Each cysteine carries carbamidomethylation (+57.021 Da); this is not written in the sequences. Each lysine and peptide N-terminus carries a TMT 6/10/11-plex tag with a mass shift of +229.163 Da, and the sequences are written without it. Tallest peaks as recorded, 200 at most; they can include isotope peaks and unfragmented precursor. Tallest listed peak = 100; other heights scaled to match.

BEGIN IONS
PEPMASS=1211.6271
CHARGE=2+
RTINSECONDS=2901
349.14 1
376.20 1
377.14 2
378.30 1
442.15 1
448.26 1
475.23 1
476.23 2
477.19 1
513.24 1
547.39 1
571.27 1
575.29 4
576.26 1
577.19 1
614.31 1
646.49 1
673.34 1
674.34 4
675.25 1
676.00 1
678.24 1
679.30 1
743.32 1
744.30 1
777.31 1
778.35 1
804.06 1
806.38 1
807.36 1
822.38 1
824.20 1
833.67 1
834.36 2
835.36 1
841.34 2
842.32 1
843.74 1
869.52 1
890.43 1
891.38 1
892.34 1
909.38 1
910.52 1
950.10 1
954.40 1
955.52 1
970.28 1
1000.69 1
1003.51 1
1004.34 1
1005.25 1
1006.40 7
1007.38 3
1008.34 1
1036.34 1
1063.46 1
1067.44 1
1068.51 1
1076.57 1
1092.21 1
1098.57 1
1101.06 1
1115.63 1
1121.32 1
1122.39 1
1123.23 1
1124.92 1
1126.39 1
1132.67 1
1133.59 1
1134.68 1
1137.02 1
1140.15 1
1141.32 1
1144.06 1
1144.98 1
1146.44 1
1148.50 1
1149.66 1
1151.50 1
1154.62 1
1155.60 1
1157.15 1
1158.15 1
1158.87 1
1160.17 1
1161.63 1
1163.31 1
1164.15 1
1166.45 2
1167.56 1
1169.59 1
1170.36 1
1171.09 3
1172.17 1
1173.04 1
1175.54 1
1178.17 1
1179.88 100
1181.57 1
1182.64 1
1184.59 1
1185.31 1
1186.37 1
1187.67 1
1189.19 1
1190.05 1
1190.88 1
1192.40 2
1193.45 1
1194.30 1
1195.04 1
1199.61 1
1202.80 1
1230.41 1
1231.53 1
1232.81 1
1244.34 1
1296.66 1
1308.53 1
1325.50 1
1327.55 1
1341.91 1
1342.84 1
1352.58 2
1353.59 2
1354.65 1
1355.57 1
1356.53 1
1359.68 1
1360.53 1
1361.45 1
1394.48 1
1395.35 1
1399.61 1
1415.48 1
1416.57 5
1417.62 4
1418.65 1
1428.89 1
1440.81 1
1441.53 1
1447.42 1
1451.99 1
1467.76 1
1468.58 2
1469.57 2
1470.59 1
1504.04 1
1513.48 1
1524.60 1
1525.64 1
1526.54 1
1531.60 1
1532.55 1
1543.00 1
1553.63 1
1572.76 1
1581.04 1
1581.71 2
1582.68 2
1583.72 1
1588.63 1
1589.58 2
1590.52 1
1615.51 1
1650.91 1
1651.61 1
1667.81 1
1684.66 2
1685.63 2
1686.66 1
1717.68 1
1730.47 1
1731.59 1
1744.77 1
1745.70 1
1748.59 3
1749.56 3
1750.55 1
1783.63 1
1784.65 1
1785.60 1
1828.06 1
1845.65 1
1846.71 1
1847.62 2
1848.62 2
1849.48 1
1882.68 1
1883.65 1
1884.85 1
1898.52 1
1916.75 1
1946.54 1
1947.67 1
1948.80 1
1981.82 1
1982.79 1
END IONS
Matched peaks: 1416.57 = y12, 1748.59 = y15 +CGD, 1847.62 = y16 +V, 476.23 = b2 +FV, 575.29 = b3 +V, 674.34 = b4 +V, 1006.40 = b7 +CGD, 1468.58 = b11, 1581.71 = b12 +I, 477.19 = b2 13C, 576.26 = b3 13C, 675.25 = b4 13C, 1007.38 = b7 13C, 1417.62 = y12 13C, 1469.57 = b11 13C, 1582.68 = b12 13C, 1749.56 = y15 13C, 1848.62 = y16 13C
Proposed peptides:
* FVVVCGDGEYIIYTAM(ox)ALR (almost certain)
Molecular formula: C107[13C]4H173N24[15N]O31S2; Theoretical neutral mass: 2421.2275 Da; Precursor error: +5.0 ppm; Share of listed intensity explained: 20%; Cleavages seen: 6 of 18; Protein match: Coatomer subunit beta' (COPB2, P35606); Protein's organism: Homo sapiens; Residues whose order the peaks leave open: F1-V2, C5-D7, G8-I11, Y13-R19

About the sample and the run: The sample was sourced from Homo sapiens. The sample: material: cultured cells (cell lysate); medium: RPMI with 10% FBS. The enzyme used for digestion was trypsin. The measurements used Orbitrap Fusion Lumos as the mass spectrometer and CID for fragmentation. Low-resolution MS/MS; allow 0.5 m/z on fragment masses.